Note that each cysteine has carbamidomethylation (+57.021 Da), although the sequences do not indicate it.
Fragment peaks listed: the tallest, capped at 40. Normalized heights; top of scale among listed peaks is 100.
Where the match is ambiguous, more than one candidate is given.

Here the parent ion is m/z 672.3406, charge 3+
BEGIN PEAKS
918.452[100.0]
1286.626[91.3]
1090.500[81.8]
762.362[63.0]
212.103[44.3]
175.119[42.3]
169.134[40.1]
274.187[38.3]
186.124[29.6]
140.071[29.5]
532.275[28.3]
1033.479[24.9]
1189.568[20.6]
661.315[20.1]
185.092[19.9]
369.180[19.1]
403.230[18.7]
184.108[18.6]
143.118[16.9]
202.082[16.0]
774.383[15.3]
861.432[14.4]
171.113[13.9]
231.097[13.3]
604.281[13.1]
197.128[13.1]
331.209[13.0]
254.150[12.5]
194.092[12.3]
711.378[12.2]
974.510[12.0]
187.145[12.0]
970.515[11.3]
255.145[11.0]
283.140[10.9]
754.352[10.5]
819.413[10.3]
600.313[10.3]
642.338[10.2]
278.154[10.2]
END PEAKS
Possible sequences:
1. QTINSGKPVGN[+0.9840]GVTEEEVR | near certain
Mods: deamidation on N11
Chemical formula: C83H139N25O33
Calculated mass: 2013.9967 Da
Explained intensity: 72%
From protein: Chorismate synthase (MMYC01_208336, A0A175VV46)
Taxon: Madurella mycetomatis
What each peak is: {"175.12": "y1+ +R", "274.19": "y2+ +V", "403.23": "y3+ +E", "532.28": "y4+ +E", "661.32": "y5+ +E", "762.36": "y6+ +T", "861.43": "y7+ +V", "918.45": "y8+ +G", "1033.48": "y9+ +N[+0.9840]", "1090.50": "y10+ +G", "1189.57": "y11+ +V", "1286.63": "y12+ +P", "212.10": "b2-H2O+", "711.38": "b7-H2O+", "169.13": "internal PV-CO", "186.12": "internal GK", "197.13": "internal PV", "202.08": "internal NS", "231.10": "internal TE", "254.15": "internal PVG"}

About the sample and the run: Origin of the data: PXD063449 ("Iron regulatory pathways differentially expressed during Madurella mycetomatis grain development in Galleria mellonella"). The sample under study is from Madurella mycetomatis. Sample details: strain: MM55; material: mycelia; treatment: iron limitation; time: 7 days; medium: iron-deplete yeast nitrogen base with glucose and glutamine, pH 6.5; extract: SDS lysate, FASP tryptic digest. Digestion enzyme: trypsin. For these measurements the instrument was Q Exactive and fragmentation was done by HCD.